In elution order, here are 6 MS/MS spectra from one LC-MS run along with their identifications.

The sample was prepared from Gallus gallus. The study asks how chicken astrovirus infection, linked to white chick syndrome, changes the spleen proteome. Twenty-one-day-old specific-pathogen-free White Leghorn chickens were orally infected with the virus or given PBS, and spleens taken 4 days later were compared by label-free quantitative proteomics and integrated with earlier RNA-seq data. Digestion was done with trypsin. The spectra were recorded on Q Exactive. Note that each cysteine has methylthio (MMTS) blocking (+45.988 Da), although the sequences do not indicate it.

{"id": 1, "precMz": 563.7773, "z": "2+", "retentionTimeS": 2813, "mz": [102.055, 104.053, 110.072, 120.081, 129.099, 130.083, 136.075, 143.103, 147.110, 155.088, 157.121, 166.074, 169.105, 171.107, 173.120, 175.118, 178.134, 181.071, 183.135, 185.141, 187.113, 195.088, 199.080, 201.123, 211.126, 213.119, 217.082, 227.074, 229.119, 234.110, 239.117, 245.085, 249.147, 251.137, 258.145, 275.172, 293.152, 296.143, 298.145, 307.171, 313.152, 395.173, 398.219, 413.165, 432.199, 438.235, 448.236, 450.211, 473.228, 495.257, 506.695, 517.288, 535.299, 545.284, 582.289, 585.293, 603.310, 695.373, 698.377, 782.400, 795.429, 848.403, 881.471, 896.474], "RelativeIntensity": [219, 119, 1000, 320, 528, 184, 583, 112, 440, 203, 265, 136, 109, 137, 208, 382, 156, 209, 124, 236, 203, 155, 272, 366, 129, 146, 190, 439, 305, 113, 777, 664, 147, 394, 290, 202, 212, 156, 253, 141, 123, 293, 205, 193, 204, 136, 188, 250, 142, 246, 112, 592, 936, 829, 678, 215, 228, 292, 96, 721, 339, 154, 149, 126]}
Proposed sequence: EDVSLSGYQK with an M+1 precursor
Posterior probability: 99%
Other contenders: nothing close
Formula: C48H76N12O19 | Theoretical neutral mass: 1124.5350 Da | Matched intensity: 21% | Species: Gallus gallus | Order not shown by the fragments: E1-D2, Q9-K10
Identified fragments:
- y7, 782.40
- y5, 582.29
- Imm-Y, 136.08
- y6, 695.37
- y2-NH3, 258.15
- y4, 495.26
- a1, 102.06
- y2, 275.17
- b4-H2O, 413.17
- a2, 217.08
- y8, 881.47
- y3, 438.24

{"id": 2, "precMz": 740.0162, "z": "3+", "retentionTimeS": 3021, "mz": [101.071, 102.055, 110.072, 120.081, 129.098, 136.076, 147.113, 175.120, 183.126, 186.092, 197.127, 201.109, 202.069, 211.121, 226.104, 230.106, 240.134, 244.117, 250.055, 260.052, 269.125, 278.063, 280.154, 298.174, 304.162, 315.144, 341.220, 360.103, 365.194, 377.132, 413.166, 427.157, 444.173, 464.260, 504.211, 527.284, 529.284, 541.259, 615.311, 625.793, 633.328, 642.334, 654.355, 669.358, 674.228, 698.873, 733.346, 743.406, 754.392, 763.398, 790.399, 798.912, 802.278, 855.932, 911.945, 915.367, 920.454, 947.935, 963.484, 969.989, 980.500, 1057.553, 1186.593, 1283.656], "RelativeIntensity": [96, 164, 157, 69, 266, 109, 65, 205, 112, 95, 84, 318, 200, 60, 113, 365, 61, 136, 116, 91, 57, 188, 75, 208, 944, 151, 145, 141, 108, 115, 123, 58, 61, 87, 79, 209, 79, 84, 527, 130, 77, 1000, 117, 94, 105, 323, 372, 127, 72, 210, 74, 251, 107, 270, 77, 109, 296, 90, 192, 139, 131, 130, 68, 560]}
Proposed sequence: QCVENAELPEGEKKPVDER with an M+2 precursor
Posterior probability: 99%
Other contenders: nothing close
Formula: C91H150N26O34S2 | Theoretical neutral mass: 2215.0249 Da | Matched intensity: 65% | Species: Gallus gallus | Order not shown by the fragments: Q1-C2, G11-K13, P15-D17
Identified fragments:
- y11²⁺, 642.33
- y2, 304.16
- y11, 1283.66
- y5, 615.31
- p-H2O³⁺, 733.35
- y12²⁺, 698.87
- y16²⁺, 920.45
- y15²⁺, 855.93
- y14²⁺, 798.91
- y13²⁺, 763.40
- y1, 175.12
- b2, 278.06
- Imm-E, 102.06
- b3-NH3, 360.10
- y17²⁺, 969.99
- y9, 1057.55
- y6, 743.41
- int PEGE, 413.17
- b3, 377.13
- b8-H2O, 915.37
- b7-H2O, 802.28
- b6-NH3, 674.23
- a1, 101.07
- int PEGEKK, 669.36
- b2-H2O, 260.05
- b17-H2O²⁺, 947.94
- int PV, 197.13
- int PEGEK, 541.26
- y9²⁺, 529.28
- y11-H2O²⁺, 633.33
- y16-NH3²⁺, 911.95
- y14-NH3²⁺, 790.40
- y13-H2O²⁺, 754.39
- y10, 1186.59
- int ENAE, 444.17

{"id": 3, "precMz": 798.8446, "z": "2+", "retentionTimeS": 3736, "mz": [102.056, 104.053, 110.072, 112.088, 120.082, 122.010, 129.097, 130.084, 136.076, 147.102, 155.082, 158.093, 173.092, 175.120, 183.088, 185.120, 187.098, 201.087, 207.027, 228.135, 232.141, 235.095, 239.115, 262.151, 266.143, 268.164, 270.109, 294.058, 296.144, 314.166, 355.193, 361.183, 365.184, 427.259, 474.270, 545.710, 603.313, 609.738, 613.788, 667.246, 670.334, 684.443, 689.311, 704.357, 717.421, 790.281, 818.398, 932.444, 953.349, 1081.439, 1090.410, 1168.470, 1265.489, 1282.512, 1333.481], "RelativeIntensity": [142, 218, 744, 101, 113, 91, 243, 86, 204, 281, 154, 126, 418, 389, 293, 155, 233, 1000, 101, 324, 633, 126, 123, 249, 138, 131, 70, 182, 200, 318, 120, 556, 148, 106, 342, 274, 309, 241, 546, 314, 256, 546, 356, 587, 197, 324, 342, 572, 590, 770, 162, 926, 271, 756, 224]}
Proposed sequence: EALNSCNNTEIEGR with an M+1 precursor
Posterior probability: 99%
Other contenders: nothing close
Formula: C61H102N20O26S2 | Theoretical neutral mass: 1594.6716 Da | Matched intensity: 51% | Species: Gallus gallus | Order not shown by the fragments: E1-A2
Identified fragments:
- b2, 201.09
- y10, 1168.47
- y9, 1081.44
- y11, 1282.51
- y2, 232.14
- y6, 704.36
- y8, 932.44
- y3, 361.18
- a2, 173.09
- y1, 175.12
- y7, 818.40
- y4, 474.27
- int LN, 228.14
- b3, 314.17
- y5, 603.31
- y11-NH3, 1265.49
- a1, 102.06
- y1-NH3, 158.09
- Imm-R-NH3, 112.09

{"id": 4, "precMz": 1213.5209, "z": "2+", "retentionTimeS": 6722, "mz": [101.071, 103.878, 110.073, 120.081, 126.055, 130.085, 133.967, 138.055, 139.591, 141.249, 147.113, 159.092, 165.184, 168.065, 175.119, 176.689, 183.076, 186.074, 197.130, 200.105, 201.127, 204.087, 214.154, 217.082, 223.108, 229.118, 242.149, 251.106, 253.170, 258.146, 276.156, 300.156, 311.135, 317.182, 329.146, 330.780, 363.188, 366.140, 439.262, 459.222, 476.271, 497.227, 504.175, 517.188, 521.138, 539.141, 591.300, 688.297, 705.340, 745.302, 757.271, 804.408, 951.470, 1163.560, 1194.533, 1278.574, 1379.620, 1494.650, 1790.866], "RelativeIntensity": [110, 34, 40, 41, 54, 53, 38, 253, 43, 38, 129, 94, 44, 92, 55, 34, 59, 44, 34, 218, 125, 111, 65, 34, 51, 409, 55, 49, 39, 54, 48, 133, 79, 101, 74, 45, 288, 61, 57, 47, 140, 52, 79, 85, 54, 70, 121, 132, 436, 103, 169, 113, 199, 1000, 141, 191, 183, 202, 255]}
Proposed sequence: VEAQSDDWDTDPDFVNDISEK with an M+1 precursor
Posterior probability: 99%
Other contenders: nothing close
Formula: C103H149N25O43 | Theoretical neutral mass: 2424.0241 Da | Matched intensity: 65% | Species: Gallus gallus | Order not shown by the fragments: V1-E2, Q4-D7, P12-D13
Identified fragments:
- y10, 1163.56
- y6, 705.34
- b2, 229.12
- y3, 363.19
- y13, 1494.65
- y8, 951.47
- y11, 1278.57
- y12, 1379.62
- y4, 476.27
- b3, 300.16
- int PDFVND, 688.30
- y1, 147.11
- a2, 201.13
- y5, 591.30
- y7, 804.41
- Imm-Q, 101.07
- b7, 745.30
- Imm-W, 159.09
- int SDDW, 504.18
- int EAQ-H2O, 311.14
- int EAQ, 329.15
- y2-H2O, 258.15
- y1-NH3, 130.09
- y2, 276.16
- int PDFV, 459.22
- Imm-F, 120.08
- int DT, 217.08

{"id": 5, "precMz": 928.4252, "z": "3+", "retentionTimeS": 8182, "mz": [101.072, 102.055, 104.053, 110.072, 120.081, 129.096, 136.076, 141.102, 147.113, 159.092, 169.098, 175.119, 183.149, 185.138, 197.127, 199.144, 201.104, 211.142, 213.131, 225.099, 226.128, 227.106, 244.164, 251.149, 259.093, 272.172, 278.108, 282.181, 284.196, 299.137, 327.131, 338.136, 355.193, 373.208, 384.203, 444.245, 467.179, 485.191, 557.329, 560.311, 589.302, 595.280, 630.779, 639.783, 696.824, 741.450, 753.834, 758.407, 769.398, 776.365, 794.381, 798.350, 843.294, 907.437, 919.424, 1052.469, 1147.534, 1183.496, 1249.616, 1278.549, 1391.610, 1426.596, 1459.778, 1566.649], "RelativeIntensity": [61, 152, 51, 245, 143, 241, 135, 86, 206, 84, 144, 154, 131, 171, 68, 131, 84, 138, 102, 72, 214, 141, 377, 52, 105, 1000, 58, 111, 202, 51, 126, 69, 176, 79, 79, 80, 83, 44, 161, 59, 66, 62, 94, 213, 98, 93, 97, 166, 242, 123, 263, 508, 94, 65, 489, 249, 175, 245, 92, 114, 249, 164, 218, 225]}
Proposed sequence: EKEAHGAAPEEELDECEQALLAEPK with an M+1 precursor
Posterior probability: 99%
Other contenders: nothing close
Formula: C116H184N30O45S2 | Theoretical neutral mass: 2781.2473 Da | Matched intensity: 30% | Order not shown by the fragments: E1-H5, G6-A8, P9-E12, C16-Q18, A19-L20
Identified fragments:
- y2, 244.16
- b8, 794.38
- y12, 1391.61
- Imm-H, 110.07
- b12²⁺, 639.78
- y1, 147.11
- y3-H2O, 355.19
- y10, 1147.53
- y5, 557.33
- a1, 102.06
- b8-H2O, 776.37
- b12, 1278.55
- b14²⁺, 753.83
- b12-H2O²⁺, 630.78
- y7, 741.45
- y4, 444.25
- y3, 373.21
- b5, 595.28
- Imm-Q, 101.07
- int PEEE, 485.19

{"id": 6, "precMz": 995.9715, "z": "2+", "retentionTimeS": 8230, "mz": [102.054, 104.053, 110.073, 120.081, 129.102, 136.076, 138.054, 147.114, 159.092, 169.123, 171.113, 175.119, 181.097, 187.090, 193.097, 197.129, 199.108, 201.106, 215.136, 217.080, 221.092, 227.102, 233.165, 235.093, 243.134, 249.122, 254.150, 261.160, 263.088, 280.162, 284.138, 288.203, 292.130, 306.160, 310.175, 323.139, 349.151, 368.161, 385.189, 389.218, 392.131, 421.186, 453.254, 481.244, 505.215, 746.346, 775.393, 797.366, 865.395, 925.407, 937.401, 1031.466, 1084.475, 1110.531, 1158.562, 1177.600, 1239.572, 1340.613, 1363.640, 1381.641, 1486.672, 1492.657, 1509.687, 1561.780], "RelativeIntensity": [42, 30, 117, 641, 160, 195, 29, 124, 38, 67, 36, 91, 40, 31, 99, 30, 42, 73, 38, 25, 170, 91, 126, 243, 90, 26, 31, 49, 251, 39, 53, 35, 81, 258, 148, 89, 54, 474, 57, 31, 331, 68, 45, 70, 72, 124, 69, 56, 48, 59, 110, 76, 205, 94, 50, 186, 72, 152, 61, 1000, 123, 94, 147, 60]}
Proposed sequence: GYFIQPTVFSNVTDDMR with an M+1 precursor
Posterior probability: 99%
Other contenders: nothing close
Formula: C89H132N22O28S | Theoretical neutral mass: 1988.9302 Da | Matched intensity: 54% | Species: Gallus gallus | Order not shown by the fragments: G1-Y2, P6-V8, S10-D14
Identified fragments:
- y12, 1381.64
- Imm-F, 120.08
- b3, 368.16
- y2, 306.16
- y9, 1084.48
- Imm-Y, 136.08
- b2, 221.09
- y13, 1509.69
- int FI-CO, 233.17
- y13-H2O²⁺, 746.35
- y8, 937.40
- a2, 193.10
- y1, 175.12
- b4, 481.24
- y3, 421.19
- y12-H2O, 1363.64
- int FSN, 349.15
- int FI, 261.16
- int PT, 199.11
- int PT-H2O, 181.10
- int PT-CO, 171.11
- int FIQ, 389.22
- Imm-M, 104.05
- int TD, 217.08